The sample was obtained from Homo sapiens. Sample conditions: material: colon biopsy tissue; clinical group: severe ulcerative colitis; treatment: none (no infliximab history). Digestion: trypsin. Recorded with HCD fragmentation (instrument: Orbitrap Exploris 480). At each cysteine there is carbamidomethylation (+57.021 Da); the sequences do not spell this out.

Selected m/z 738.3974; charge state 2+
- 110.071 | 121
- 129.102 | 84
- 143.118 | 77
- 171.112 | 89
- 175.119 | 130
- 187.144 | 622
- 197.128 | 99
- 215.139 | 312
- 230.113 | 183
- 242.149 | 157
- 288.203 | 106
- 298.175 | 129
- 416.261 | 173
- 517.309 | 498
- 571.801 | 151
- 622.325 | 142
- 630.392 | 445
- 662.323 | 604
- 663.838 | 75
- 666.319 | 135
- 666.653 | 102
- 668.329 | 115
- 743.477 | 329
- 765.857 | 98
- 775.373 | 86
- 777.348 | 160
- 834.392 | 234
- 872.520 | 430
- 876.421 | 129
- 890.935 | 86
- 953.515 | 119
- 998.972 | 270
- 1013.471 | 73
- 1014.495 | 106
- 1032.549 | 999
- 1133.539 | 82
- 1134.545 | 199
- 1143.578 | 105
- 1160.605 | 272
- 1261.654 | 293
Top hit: LTTQCELLTQLR
Match probability: 99%
Elemental formula: C62H110N18O21S
Monoisotopic mass: 1474.7814 Da
Mass error: -0.8 ppm
Share of listed intensity explained: 65%
Protein match: Coiled-coil domain-containing protein 88B (CCDC88B, A6NC98)
Species: Homo sapiens
Residues whose order the peaks leave open: L1-T2
Labelled peaks:
- 110.071 | 121 "?"
- 129.102 | 84 "?"
- 143.118 | 77 "?"
- 171.112 | 89 "?"
- 175.119 | 130 "y1"
- 187.144 | 622 "a2"
- 197.128 | 99 "b2-H2O"
- 215.139 | 312 "b2"
- 230.113 | 183 "internal TQ"
- 242.149 | 157 "internal QL"
- 288.203 | 106 "y2"
- 298.175 | 129 "b3-H2O"
- 416.261 | 173 "y3"
- 517.309 | 498 "y4"
- 571.801 | 151 "y9-H2O(2+)"
- 622.325 | 142 "y10-H2O(2+)"
- 630.392 | 445 "y5"
- 662.323 | 604 "?"
- 663.838 | 75 "?"
- 666.319 | 135 "?"
- 666.653 | 102 "?"
- 668.329 | 115 "?"
- 743.477 | 329 "y6"
- 765.857 | 98 "?"
- 775.373 | 86 "?"
- 777.348 | 160 "?"
- 834.392 | 234 "?"
- 872.520 | 430 "y7"
- 876.421 | 129 "?"
- 890.935 | 86 "?"
- 953.515 | 119 "?"
- 998.972 | 270 "?"
- 1013.471 | 73 "?"
- 1014.495 | 106 "?"
- 1032.549 | 999 "y8"
- 1133.539 | 82 "?"
- 1134.545 | 199 "?"
- 1143.578 | 105 "y9-NH3"
- 1160.605 | 272 "y9"
- 1261.654 | 293 "y10"